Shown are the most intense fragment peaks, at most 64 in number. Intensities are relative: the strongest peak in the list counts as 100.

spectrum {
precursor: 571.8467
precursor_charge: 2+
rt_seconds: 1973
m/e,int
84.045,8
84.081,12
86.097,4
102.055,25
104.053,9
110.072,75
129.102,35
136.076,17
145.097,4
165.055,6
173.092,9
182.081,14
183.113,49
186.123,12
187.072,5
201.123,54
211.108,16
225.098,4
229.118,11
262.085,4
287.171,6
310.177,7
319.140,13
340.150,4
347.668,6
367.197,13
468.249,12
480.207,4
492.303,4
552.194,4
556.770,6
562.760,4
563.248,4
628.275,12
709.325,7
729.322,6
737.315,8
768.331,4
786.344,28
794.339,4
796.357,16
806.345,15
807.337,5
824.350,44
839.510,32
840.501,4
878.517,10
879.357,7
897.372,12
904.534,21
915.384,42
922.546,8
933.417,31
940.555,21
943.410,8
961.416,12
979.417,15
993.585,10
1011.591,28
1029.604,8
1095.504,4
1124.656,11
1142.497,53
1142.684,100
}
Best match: KLREPSKTAL - good, 85%
PTMs: none
Molecular formula: C50H91N15O15
Share of listed intensity explained: 24%
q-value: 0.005
From protein: Neuron navigator 2 (NAV2, Q8IVL1)
Position in protein: 1252-1261
Organism: Homo sapiens
Residues the ladder does not order: K1-K7
Annotated peaks:
| m/z | ion |
|---|---|
| 84.045 | immonium E-H2O |
| 84.081 | immonium K-NH3 |
| 86.097 | immonium L/I |
| 102.055 | immonium E |
| 839.510 | b7 |
| 922.546 | b8-H2O |
| 940.555 | b8 |
| 993.585 | b9-H2O |
| 1011.591 | b9 |
| 1142.684 | p |

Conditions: The sample was prepared from Homo sapiens. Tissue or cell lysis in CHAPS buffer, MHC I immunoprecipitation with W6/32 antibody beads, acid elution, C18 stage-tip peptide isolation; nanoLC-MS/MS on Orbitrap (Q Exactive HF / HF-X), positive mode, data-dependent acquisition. Conditions of this sample: extract: MHC class I immunoprecipitated peptides. Measurement was carried out with no protease digestion.